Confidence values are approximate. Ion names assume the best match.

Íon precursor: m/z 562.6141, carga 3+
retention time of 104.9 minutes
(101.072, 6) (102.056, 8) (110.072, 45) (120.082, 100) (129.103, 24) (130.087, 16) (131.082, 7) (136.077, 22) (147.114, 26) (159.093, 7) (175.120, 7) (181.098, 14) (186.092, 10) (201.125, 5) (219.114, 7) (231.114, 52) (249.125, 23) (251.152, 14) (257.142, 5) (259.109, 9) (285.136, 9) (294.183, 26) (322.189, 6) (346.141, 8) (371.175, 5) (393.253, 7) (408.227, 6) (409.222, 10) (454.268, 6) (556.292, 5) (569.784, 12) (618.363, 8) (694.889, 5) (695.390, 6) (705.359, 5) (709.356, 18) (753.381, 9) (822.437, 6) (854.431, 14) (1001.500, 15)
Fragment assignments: 147.114 [y1] | 294.183 [y2] | 393.253 [y3] | 753.381 [y7] | 854.431 [y8] | 1001.500 [y9] | 569.784 [y10^2] | 705.359 [y13^2] | 129.103 [y1-H2O] | 130.087 [y1-NH3] | 259.109 [b2-H2O] | 346.141 [b3-H2O] | 102.056 [a1] | 249.125 [a2] | 251.152 [LH internal] | 257.142 [HF-CO internal] | 285.136 [HF internal] | 322.189 [ALH internal] | 409.222 [SALH internal] | 110.072 [imm. H] | 120.082 [imm. F]
First choice: EFSALHFTGSTDVFK
Certainty: high
Lower-ranked matches: none found
Mods: none | Elemental formula: C78H112N18O24 | Theoretical neutral mass: 1684.8097 Da | Error: +6.4 ppm | Bonds covered: 8 of 14 | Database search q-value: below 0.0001 | From protein: Multifunctional fusion protein (PUT2, Q5AK46) | Residues: 305-319 | Precursor neutral mass: 1684.820 Da

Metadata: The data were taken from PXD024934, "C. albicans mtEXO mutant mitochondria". The biological material was derived from Candida albicans. Experimental condition: material: isolated mitochondria; extract: FASP trypsin digest. The proteins underwent trypsin digestion. Acquisition: HCD on LTQ Orbitrap Elite.